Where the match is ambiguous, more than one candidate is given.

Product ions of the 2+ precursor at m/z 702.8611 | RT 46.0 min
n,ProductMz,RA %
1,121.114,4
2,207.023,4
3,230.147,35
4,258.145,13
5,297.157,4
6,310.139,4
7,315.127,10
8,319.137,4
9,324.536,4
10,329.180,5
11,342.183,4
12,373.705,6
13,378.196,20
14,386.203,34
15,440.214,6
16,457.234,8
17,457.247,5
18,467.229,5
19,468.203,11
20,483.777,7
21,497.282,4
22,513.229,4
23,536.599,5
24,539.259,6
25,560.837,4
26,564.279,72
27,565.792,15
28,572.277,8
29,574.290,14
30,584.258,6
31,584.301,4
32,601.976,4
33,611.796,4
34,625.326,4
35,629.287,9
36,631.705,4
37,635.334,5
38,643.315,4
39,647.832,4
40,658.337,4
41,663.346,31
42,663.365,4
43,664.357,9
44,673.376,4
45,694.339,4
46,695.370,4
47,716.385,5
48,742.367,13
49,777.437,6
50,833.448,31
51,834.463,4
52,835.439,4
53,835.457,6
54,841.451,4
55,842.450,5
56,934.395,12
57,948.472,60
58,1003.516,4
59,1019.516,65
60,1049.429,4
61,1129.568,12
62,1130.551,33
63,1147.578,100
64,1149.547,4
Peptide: (cam)-SIQADGLVWGSSK
Reliability: 0.50
Neutral mass: 1403.708 Da
Annotation:
  230.147 a2
  258.145 b2
  315.127 int. QAD
  378.196 y4
  386.203 b3
  440.214 b4-NH3
  457.247 b4
  564.279 y5
  572.277 b5
  574.290 y11 2+
  629.287 b6
  663.346 y6
  694.339 p-NH3 2+
  742.367 b7
  833.448 y8
  841.451 b8
  948.472 y9
  1019.516 y10
  1129.568 y11-H2O
  1130.551 y11-NH3
  1147.578 y11

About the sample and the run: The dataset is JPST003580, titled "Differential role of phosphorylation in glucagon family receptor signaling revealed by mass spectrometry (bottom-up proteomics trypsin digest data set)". This one is from Homo sapiens. The digestion used trypsin.